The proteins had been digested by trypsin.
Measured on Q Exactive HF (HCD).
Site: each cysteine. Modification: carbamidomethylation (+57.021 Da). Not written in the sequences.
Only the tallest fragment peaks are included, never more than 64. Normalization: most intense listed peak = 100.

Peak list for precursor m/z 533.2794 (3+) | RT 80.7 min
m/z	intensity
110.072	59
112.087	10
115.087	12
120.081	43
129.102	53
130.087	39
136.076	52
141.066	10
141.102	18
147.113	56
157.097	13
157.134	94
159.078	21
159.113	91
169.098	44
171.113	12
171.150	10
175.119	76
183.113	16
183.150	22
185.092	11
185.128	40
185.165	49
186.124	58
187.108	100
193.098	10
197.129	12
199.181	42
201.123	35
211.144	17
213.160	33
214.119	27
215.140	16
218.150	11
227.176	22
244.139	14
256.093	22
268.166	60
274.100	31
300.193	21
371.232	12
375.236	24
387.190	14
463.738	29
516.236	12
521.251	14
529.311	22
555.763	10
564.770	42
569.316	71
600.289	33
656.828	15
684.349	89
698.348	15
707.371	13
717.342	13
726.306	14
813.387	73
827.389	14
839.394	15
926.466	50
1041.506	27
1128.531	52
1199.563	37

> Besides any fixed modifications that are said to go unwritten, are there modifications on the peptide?
No, none.

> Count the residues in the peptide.
Number of residues: 15.

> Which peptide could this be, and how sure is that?
VSVLASDLEDGHTVR (confidence 0.99)

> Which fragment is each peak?
175.12: y1+ | 375.24: y3+ | 569.32: y5+ | 684.35: y6+ | 813.39: y7+ | 926.47: y8+ | 463.74: y8++ | 1041.51: y9+ | 521.25: y9++ | 1128.53: y10+ | 564.77: y10++ | 1199.56: y11+ | 600.29: y11++ | 656.83: y12++ | 187.11: b2+ | 555.76: y10-H2O++ | 169.10: b2-H2O+ | 268.17: b3-H2O+ | 159.11: a2+ | 141.07: int(AS-H2O) | 157.13: int(LA-CO) | 159.08: int(AS) | 183.11: int(TV-H2O) | 185.13: int(LA) | 185.17: int(VL-CO) | 201.12: int(TV) | 213.16: int(VL) | 300.19: int(SVL) | 371.23: int(SVLA) | 387.19: int(LASD) | 110.07: imm(H) | 112.09: imm(R-NH3)

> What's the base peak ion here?
The signal at m/z 187.108 is annotated b2+: the first 2 residues (VS), charge 1+.

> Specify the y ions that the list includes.
y1, y3, y5, y6, y7, y8, y9, y10, y11 and y12.